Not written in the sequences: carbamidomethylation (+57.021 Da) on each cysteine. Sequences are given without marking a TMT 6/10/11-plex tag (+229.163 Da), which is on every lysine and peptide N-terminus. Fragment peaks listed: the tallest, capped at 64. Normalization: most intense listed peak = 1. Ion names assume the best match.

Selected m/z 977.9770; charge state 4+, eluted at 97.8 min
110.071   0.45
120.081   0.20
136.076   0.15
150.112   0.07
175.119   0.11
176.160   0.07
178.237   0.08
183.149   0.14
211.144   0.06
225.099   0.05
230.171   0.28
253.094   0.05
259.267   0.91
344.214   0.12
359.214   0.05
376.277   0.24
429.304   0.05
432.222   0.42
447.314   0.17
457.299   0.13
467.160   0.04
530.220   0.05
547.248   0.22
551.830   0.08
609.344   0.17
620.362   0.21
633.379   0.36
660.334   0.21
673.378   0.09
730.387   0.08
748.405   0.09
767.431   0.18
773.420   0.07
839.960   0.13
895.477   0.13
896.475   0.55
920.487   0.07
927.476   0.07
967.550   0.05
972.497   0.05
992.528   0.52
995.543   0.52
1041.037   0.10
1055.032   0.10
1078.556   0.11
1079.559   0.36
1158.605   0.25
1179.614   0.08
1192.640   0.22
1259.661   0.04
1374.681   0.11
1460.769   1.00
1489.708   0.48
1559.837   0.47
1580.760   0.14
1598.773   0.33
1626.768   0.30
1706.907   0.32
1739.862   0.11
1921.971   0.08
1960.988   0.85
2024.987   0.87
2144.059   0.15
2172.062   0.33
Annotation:
120.081 → Imm-F
175.119 → y1
230.171 → tag ion
359.214 → b1
432.222 → y4
467.160 → int. FM(ox)GD
530.220 → y5-NH3
547.248 → y5
551.830 → b6++
609.344 → b7++
660.334 → y6
673.378 → b8++
773.420 → y7
920.487 → y8
927.476 → b12++
1078.556 → y10
1179.614 → y11
1460.769 → b9
1559.837 → b10
1706.907 → b11
Potential peptides:
1. ETGEVKDQDVFM(ox)GDFPIMTDTGTFIIN(deam)GAER (0.80)
2. ETGEVKDQDVFMGDFPIM(ox)TDTGTFIIN(deam)GAER (0.20)
From protein: DNA-directed RNA polymerase subunit beta (rpoB, P37870)
Residues: 102-132
Species: Bacillus subtilis

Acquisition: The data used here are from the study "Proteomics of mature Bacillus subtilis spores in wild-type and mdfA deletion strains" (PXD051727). Source organism: Bacillus subtilis PY79. Sample details: strain: PY79; material: mature spores; extract: high pH reversed-phase peptide fraction; fraction: 3. Peptides were produced with trypsin as the protease. What were the spectra measured on? Orbitrap Fusion.